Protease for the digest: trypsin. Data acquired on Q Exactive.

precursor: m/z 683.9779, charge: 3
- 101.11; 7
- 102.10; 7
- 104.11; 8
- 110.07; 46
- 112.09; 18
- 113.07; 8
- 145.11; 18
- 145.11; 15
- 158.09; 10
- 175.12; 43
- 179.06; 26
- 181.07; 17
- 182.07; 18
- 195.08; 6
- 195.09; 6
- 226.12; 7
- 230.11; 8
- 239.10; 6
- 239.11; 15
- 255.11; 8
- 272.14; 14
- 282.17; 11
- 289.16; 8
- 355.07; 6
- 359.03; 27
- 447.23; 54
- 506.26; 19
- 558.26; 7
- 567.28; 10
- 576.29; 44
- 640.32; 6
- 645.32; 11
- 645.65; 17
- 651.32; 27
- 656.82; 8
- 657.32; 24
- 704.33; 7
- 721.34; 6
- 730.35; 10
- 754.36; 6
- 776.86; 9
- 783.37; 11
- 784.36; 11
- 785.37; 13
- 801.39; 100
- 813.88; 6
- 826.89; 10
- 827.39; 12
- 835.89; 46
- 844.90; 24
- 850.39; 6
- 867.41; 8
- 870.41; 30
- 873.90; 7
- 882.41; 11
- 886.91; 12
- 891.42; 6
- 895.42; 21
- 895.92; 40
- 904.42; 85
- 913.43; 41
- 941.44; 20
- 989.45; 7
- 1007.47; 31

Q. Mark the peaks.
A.
175.12  y1 +R
289.16  y2 +N
447.23  y4 +GT
704.33  y6 +QE
801.39  y7 +P
282.17  b1 +[+144.1021]-H
640.32  b4 +TQE
754.36  b5 +N
506.26  b7 2+ +TR
158.09  y1-NH3
272.14  y2-NH3
558.26  y5-H2O
783.37  y7-H2O
784.36  y7-NH3
870.41  y8-H3PO4
941.44  y9-H3PO4
656.82  y12-H3PO4 2+
721.34  y13-H3PO4 2+
785.37  y14-H3PO4 2+
835.89  y15-H3PO4 2+
576.29  b9-H3PO4 2+
651.32  prec-H3PO4 3+
226.12  internal PQ
230.11  internal TQ
110.07  immonium H
112.09  immonium R-NH3
145.11  intact tag

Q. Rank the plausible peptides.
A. [+144.1021]-HTQENTRAS[+79.9663]PQEGTNR (prob. 99%)

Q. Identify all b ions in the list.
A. b1, b4, b5 and b7.

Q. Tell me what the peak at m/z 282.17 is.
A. m/z 282.17 is due to b1, that is, the first residue (H), charge 1+.

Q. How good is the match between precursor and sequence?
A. The mass error is -1.4 ppm, as the calculated m/z is 683.9788.